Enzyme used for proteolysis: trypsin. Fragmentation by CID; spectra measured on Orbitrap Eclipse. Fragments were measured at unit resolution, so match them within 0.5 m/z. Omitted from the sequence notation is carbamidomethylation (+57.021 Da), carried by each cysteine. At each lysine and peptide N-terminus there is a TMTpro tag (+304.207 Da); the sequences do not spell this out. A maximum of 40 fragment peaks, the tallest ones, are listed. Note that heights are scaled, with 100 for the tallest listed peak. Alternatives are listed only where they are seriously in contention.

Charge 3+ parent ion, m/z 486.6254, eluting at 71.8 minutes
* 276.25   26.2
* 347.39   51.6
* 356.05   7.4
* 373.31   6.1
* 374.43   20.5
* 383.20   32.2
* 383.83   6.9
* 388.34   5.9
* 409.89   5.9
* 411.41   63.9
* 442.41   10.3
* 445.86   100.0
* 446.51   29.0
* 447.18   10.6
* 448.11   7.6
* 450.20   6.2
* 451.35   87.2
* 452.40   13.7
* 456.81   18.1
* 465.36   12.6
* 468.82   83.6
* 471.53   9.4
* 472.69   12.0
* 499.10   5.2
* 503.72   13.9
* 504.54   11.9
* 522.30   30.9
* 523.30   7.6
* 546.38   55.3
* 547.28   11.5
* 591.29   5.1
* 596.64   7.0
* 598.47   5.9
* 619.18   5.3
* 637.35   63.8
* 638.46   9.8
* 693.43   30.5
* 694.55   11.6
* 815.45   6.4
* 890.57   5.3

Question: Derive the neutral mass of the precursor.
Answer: Taking the proton mass 1.00728 off the m/z and then multiplying by 3 gives 1456.854 Da.

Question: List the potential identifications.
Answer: AGIFQS(+27.99)AK
Confidence in the match: highly likely, 90%

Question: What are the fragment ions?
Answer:
- y1+ +K, 451.35
- y2+ +A, 522.30
- y3+ +S(+27.99), 637.35
- y4++ +Q, 383.20
- y5++ +F, 456.81
- b3+ +AGI, 546.38
- b4+ +F, 693.43
- b4++, 347.39
- b5++ +Q, 411.41
- b6++ +S(+27.99), 468.82
- y4-H2O++, 374.43
- y1+ iso1, 452.40
- y2+ iso1, 523.30
- b3+ iso1, 547.28
- y3+ iso1, 638.46
- b4+ iso1, 694.55

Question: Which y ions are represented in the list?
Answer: y1, y2, y3, y4 and y5.

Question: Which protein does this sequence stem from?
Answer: Cytochrome c oxidase subunit 6C (Cox6c, Q9CPQ1), residues 69 to 76.

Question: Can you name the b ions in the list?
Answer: b3, b4, b5 and b6.